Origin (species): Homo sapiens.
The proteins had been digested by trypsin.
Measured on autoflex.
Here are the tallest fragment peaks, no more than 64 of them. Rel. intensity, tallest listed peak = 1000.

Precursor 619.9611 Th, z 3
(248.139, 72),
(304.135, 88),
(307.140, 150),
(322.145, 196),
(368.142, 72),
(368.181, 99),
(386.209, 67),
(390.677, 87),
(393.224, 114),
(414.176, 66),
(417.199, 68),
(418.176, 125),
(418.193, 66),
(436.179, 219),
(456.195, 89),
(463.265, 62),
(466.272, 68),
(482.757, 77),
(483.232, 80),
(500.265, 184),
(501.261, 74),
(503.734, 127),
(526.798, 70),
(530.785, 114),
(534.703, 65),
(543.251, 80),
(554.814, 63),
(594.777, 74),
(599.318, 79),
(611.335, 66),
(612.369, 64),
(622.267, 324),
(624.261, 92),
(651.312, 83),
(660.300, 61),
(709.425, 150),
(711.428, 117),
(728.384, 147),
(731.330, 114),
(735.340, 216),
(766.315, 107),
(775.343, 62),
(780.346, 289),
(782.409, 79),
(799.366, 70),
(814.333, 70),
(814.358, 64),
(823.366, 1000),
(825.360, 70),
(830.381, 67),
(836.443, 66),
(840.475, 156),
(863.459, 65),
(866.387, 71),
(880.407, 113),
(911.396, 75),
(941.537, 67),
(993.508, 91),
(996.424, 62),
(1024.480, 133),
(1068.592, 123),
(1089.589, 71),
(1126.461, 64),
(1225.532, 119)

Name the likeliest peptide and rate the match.
1) VLPSHVTEEMLWEC[Carbamidomethyl]K (99%)

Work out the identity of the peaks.
y2	307.14
y3	436.18
y4	622.27
y5	735.34
y5^2	368.18
y6	866.39
y9	1225.53
y11^2	731.33
y13^2	823.37
b8	863.46
y3-18	418.18
y13-18^2	814.36

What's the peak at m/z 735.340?
Identity of m/z 735.340: y5 - the last 5 residues (LWECK), charge 1+.

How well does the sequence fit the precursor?
-10.0 ppm, based on a calculated m/z of 619.9673.